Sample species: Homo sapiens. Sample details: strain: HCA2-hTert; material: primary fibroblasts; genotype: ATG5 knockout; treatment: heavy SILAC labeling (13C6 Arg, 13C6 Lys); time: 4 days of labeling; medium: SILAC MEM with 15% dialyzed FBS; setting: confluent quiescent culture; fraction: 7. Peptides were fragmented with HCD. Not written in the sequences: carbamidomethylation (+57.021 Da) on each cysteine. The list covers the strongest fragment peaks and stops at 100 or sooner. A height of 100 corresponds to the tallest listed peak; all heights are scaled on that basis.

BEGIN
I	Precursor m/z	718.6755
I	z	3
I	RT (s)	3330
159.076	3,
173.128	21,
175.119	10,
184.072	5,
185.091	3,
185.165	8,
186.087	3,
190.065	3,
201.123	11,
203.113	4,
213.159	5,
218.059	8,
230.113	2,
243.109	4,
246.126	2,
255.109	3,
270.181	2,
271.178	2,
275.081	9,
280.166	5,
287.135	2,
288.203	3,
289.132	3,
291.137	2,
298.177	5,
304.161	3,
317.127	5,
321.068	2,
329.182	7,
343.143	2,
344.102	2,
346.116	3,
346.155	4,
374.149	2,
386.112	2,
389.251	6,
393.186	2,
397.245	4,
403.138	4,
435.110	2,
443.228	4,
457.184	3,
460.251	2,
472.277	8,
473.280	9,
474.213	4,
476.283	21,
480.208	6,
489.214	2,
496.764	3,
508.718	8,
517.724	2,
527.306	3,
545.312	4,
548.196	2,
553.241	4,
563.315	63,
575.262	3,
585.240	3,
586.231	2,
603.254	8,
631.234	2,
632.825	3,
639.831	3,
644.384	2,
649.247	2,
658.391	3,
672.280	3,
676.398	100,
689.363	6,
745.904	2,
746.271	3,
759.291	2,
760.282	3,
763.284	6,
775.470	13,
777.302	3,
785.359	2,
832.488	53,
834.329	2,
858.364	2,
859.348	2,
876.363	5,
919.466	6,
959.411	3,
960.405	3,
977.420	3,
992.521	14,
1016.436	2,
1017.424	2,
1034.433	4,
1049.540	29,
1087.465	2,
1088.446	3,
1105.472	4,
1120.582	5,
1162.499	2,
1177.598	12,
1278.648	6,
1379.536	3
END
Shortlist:
#1 SLQNCCLTGAGCGVLSSTLR [99%]
Mods: only the fixed ones | Formula: C85H148N28O31S3 | Backbone bonds with an ion: 18 of 19 | Species: Homo sapiens | Measured neutral mass: 2153.005 Da | Order not fixed by the main ion series: S1-L2
Fragment annotation:
159.076,internal TG
173.128,a2
175.119,y1
185.165,internal VL-CO
186.087,internal GAG
190.065,internal GC-CO
201.123,b2
213.159,internal VL
218.059,internal GC
230.113,internal TGA
243.109,internal QN
270.181,internal GVL
271.178,y2-NH3
275.081,internal NC
287.135,internal TGAG
288.203,y2
317.127,internal CGV
321.068,internal CC
329.182,b3
346.116,internal GAGC
374.149,internal GCGV
389.251,y3
403.138,internal QNC
435.110,internal NCC
443.228,b4
476.283,y4
496.764,y9 2+
548.196,internal NCCL
563.315,y5
575.262,a5
585.240,b5-H2O
586.231,b5-NH3
603.254,b5
639.831,y13 2+
658.391,y6-H2O
676.398,y6
763.284,b6
775.470,y7
832.488,y8
858.364,b7-H2O
859.348,b7-NH3
876.363,b7
959.411,b8-H2O
960.405,b8-H2O isotope
977.420,b8
992.521,y9
1016.436,b9-H2O
1034.433,b9
1049.540,y10
1087.465,b10-H2O
1088.446,b10-NH3
1105.472,b10
1120.582,y11
1162.499,b11
1177.598,y12
1278.648,y13